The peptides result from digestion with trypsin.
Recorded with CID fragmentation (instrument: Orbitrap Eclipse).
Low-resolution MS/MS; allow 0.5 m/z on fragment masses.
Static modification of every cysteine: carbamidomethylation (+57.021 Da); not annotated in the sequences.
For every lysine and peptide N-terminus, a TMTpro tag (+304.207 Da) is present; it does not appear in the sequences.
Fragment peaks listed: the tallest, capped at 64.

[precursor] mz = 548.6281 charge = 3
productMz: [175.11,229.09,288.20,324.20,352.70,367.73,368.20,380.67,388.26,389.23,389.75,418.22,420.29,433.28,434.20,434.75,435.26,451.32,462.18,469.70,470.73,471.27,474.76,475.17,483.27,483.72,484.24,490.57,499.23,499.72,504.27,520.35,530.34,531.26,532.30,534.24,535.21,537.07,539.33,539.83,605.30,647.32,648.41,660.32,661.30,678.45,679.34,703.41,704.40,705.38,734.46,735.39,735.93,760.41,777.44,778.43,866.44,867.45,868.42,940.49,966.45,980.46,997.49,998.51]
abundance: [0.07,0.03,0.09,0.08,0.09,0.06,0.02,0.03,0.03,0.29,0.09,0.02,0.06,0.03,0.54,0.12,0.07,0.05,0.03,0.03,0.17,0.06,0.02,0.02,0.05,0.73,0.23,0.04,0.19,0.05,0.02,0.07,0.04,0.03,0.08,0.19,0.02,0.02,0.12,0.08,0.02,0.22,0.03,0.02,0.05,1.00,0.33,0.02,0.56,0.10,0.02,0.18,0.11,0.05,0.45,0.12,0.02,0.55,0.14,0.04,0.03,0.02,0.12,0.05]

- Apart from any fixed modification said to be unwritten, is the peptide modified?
  Nope.

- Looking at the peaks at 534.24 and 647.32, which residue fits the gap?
  The distance between the peaks is 113.08, which fits the residue mass of leucine or isoleucine (L/I), 113.08.

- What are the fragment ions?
  y1 (175.11), y2 (288.20), b4^2+ (352.70), y6^2+ (389.23), y3-NH3 (418.22), b5^2+ (434.20), y7^2+ (470.73), b6-H2O^2+ (474.76), b6^2+ (483.72), y8^2+ (499.23), y4-NH3 (532.30), b2 (534.24), b2 13C (535.21), b7-H2O^2+ (539.33), b3 (647.32), b3 13C (648.41), y5-NH3 (661.30), y5 (678.45), y5 13C (679.34), b4 (704.40), b4 13C (705.38), b10^2+ (735.39), y6-NH3 (760.41), y6 (777.44), y6 13C (778.43), b5 (867.45), b5 13C (868.42), y7 (940.49), b6 (966.45), y8-NH3 (980.46), y8 (997.49), y8 13C (998.51)

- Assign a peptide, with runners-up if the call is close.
    NDLGYVENFLR	secure

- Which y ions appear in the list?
  y1, y2, y5, y6, y7 and y8.

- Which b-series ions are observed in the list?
  b2, b3, b4, b5, b6 and b10.

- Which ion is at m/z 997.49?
  The peak at m/z 997.49 belongs to y8, i.e. the last 8 residues (GYVENFLR), charge 1+.

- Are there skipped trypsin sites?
  None.